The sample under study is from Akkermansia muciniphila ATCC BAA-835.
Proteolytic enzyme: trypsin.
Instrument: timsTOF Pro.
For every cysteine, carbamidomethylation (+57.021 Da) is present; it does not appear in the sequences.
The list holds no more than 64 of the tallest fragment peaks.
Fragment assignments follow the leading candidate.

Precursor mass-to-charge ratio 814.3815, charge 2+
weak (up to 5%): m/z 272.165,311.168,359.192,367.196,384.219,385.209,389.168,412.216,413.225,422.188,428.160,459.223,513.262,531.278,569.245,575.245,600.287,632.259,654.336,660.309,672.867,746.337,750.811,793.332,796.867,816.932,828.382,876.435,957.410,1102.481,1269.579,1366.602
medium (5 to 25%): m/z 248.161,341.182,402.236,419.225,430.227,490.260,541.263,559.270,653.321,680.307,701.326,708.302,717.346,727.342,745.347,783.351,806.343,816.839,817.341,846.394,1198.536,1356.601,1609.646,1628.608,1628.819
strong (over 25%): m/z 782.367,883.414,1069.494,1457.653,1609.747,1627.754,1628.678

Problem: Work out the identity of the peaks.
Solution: [(1627.75, "precursor"), (1069.49, "y(9)"), (883.41, "y(8)"), (1457.65, "y(13)"), (782.37, "y(7)"), (490.26, "y(5)"), (559.27, "b(6)"), (653.32, "y(6)"), (419.23, "y(4)"), (430.23, "b(5)"), (341.18, "b(4)-H2O"), (1198.54, "y(10)"), (402.24, "a(5)"), (541.26, "b(6)-H2O"), (846.39, "b(8)"), (727.34, "b(7)-H2O"), (248.16, "y(2)"), (745.35, "b(7)"), (1356.60, "y(12)"), (359.19, "b(4)"), (531.28, "a(6)"), (389.17, "TSAE internal"), (1269.58, "y(11)"), (412.22, "b(5)-H2O"), (272.17, "b(3)"), (828.38, "b(8)-H2O")]

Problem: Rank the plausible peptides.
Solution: GLTSAEWTEYAGNTK - 0.99

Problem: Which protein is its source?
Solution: YD repeat protein (Amuc_1143, B2UR84), residues 1077 to 1091.

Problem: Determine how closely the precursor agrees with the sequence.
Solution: Computed m/z 814.3836, giving -2.5 ppm error.